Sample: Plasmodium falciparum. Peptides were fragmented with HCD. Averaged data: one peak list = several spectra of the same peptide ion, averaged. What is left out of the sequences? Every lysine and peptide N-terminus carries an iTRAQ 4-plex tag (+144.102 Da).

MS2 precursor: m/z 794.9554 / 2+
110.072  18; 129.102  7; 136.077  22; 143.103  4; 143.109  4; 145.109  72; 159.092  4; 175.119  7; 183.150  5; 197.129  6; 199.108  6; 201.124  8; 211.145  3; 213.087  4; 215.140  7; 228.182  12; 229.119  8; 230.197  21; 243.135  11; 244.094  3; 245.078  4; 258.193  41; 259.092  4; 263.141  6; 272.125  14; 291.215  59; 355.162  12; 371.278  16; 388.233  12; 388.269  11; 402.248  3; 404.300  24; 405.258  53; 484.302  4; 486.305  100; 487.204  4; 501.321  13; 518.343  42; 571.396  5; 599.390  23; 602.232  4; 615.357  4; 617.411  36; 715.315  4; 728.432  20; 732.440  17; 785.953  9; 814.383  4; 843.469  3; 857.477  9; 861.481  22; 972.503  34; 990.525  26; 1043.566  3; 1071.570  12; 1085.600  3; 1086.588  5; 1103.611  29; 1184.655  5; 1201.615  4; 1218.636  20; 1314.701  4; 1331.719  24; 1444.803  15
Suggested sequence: ILDLEEDVLNK
Probability correct: 99%
Molecular formula: C65[13C]6H121N15[15N]2O23 | Calculated mass: 1587.8963 Da | Bonds covered: 10 of 10
Assignments:
y1+ +K	291.215
y2+ +N	405.258
y3+ +L	518.343
y4+ +V	617.411
y5+ +D	732.440
y6+ +E	861.481
y7+ +E	990.525
y8+ +L	1103.611
y9+ +D	1218.636
y10+ +L	1331.719
b1+ +I	258.193
b2+ +L	371.278
b3+ +D	486.305
b4+ +L	599.390
b5+ +E	728.432
b6+ +E	857.477
b7+ +D	972.503
b8+ +V	1071.570
b9+ +L	1184.655
y2-NH3+	388.233
y3-NH3+	501.321
y6-H2O+	843.469
y8-H2O+	1085.600
y8-NH3+	1086.588
y9-NH3+	1201.615
y10-NH3+	1314.701
a1+	230.197
a4+	571.396
a8+	1043.566
precursor-H2O++	785.953
int. LD-CO	201.124
int. LE-CO	215.140
int. LD	229.119
int. LE	243.135
int. ED	245.078
int. EE	259.092
int. DLEE	487.204
tag ion	145.109